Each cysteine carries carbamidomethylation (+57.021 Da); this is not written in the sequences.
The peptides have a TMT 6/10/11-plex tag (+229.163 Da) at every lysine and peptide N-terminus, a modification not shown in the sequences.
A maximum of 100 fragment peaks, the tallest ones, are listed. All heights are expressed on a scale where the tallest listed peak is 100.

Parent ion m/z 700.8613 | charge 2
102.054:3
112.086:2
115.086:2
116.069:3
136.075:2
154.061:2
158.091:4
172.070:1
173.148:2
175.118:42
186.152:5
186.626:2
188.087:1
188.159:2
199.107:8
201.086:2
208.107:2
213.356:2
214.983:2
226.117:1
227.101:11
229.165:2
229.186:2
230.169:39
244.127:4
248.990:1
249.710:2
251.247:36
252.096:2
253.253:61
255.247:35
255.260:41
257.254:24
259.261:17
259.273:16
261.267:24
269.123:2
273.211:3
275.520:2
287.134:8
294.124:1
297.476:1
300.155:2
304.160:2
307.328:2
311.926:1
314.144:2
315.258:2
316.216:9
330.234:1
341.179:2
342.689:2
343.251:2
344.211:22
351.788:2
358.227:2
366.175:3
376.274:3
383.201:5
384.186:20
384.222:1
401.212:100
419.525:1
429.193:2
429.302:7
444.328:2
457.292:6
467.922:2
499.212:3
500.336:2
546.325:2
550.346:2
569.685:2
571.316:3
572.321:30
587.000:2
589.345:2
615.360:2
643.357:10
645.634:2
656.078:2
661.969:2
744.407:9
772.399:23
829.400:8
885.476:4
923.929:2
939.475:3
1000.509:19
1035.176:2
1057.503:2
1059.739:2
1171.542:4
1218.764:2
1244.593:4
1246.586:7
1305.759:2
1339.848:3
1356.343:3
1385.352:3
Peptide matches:
1) NLDAEIDPER: secure, 99%
Modifications: only the fixed ones
Molecular formula: C56[13C]4H98N15[15N]O22
Theoretical neutral mass: 1399.7146 Da
Precursor error: -4.7 ppm
Intensity explained: 51%
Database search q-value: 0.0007
Source protein: Signal recognition particle subunit SRP72 (MGAL_10B013999, A0A8B6BIF3)
Residues the ladder does not order: none
Peak identities: y1 175.118 | y2 304.160 | y3 401.212 | y7 829.400 | y9 1057.503 | b1 344.211 | b2 457.292 | b3 572.321 | b4 643.357 | b5 772.399 | b6 885.476 | b7 1000.509 | y1-17 158.091 | y2-17 287.134 | y3-18 383.201 | y3-17 384.186 | y4-17 499.212 | a1 316.216 | a2 429.302 | a4 615.360 | a5 744.407 | int PE-28 199.107 | int AE 201.086 | int PE 227.101 | int LDA 300.155 | int LDAE 429.193 | imm. E 102.054 | imm. R-17 112.086 | tag ion 230.169

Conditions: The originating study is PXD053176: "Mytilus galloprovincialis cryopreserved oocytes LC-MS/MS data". The sample material stems from Mytilus galloprovincialis. Sample conditions: material: oocytes; multiplexed conditions: seawater control, DMSO 1.5 M, ethylene glycol 1.5 M, each cryoprotectant with flash freezing or monitored slow freezing; fraction: 1. Proteolysis was carried out with trypsin. The data come from LTQ Orbitrap Elite.